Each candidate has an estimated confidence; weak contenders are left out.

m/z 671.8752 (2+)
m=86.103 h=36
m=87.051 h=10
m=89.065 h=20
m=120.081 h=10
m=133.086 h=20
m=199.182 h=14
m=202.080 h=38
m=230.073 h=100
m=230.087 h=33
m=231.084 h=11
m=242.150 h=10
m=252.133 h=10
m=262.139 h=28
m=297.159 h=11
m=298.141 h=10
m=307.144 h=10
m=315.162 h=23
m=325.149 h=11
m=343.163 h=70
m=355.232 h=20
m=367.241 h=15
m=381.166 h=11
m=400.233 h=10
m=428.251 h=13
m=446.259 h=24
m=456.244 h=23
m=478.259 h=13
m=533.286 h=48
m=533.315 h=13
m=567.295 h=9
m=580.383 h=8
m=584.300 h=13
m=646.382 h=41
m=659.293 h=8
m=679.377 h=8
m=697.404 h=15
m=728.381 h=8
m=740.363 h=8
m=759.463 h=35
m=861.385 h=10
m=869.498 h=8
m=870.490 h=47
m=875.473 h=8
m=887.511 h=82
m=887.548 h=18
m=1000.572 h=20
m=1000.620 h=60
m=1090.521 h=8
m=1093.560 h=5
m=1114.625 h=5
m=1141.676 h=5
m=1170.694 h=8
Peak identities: 262.14 y2 | 446.26 y4 | 533.29 y5 | 646.38 y6 | 759.46 y7 | 887.51 y8 | 1000.62 y9 | 1170.69 y11 | 230.07 b2 | 343.16 b3 | 456.24 b4 | 584.30 b5 | 428.25 y4-H2O | 869.50 y8-H2O | 870.49 y8-NH3 | 325.15 b3-H2O | 679.38 b6-H2O | 202.08 a2 | 315.16 a3 | 242.15 int IQ | 355.23 int LIQ
Rank 1: [+57.0215]-DGLIQLISAIDK
How sure: 0.80
Close rivals: D[+57.0215]GLIQLISAIDK (0.10)
The site of the modification is ambiguous.

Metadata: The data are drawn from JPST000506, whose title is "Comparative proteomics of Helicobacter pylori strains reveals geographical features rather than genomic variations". The sample: organism: Helicobacter pylori. The digesting enzyme was trypsin.